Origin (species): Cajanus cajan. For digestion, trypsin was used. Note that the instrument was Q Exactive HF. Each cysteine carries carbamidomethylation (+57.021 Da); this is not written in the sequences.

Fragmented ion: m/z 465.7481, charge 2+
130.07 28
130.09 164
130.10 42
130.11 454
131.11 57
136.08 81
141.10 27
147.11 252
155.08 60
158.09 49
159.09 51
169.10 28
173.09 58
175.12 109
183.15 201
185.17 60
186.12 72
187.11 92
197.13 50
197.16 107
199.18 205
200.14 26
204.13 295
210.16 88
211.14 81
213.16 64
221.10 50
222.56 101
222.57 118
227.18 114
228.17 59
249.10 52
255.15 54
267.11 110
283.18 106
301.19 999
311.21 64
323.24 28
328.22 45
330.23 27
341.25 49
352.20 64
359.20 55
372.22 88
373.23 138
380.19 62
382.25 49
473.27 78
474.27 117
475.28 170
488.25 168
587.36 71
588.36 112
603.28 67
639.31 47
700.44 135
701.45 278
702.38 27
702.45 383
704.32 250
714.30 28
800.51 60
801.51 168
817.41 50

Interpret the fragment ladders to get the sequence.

The precursor ion at m/z 465.7481 carries charge 2+, so its neutral mass is 929.482 Da.

y ladder as read from the C-terminus, with water plus a proton (19.018) as the base:
y1 175.12: +156.10 = R
y3 359.20: +184.08 = maybe P + S; order not shown
y4 488.25: +129.05 = E
y5 603.28: +115.03 = D
y6 704.32: +101.04 = T
y7 817.41: +113.09 = L/I
Whole peptide (MH+) minus the last y ion: 113.08 = L/I

b series, read from the N-terminus, starting from a proton (1.007):
b2 227.18: +226.17 = possibly L/I + L/I
b3 328.22: +101.04 = T

So far the sequence reads LLTDE(184.08 Da)R, with masses in place of the unread parts. Leu and Ile weigh the same, so both are written L.

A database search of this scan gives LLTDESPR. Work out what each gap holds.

184.08 = SP (calculated 184.085)
Calculated mass 929.482 Da; observed 929.482 Da.

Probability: 0.99
Interpreted peaks:
158.09 y1-17
175.12 y1
199.18 a2
227.18 b2
255.15 y2-17
328.22 b3
359.20 y3
488.25 y4
603.28 y5
704.32 y6
817.41 y7